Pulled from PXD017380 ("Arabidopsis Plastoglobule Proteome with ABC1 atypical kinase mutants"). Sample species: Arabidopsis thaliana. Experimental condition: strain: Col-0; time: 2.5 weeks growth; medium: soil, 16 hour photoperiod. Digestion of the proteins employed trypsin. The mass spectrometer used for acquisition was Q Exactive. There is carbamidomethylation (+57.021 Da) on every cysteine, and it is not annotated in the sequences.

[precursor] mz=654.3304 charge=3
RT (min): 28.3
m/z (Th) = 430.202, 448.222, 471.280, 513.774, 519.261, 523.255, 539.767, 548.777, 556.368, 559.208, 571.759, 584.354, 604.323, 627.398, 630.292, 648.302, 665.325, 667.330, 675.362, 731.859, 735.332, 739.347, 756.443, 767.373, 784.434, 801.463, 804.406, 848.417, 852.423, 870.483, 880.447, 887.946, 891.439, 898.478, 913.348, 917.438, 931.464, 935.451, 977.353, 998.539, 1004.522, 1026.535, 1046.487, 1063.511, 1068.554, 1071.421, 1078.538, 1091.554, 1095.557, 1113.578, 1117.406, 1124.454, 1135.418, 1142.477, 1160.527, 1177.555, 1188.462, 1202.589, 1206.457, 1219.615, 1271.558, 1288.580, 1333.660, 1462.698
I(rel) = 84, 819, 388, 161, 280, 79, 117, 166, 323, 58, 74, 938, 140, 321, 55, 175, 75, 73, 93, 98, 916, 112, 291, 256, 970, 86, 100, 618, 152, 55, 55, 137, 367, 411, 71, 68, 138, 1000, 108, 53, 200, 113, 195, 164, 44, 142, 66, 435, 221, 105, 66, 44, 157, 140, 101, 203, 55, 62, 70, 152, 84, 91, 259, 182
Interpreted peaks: y3 448.222, b10²⁺ 513.774, y4 519.261, y9-H2O²⁺ 523.255, b11-NH3²⁺ 548.777, b6 584.354, y5-H2O 630.292, y5 648.302, y6 735.332, a8 756.443, b8 784.434, y7 848.417, a9 870.483, b9 898.478, y8-H2O 917.438, y8 935.451, a10 998.539, b10 1026.535, y9-NH3 1046.487, y9 1063.511, b11-H2O 1095.557, b11 1113.578, y10-NH3 1160.527, y10 1177.555, y11-H2O 1288.580
Possible identities:
- RVSAGLAENQSLSEAWS(+27.99)K 85%
Elemental formula: C83H133N25O30
Mass error: +2.2 ppm
Share of listed intensity explained: 60%
Precursor neutral mass: 1959.969 Da
Order not shown by the fragments: R1-L6, A7-E8, W16-K18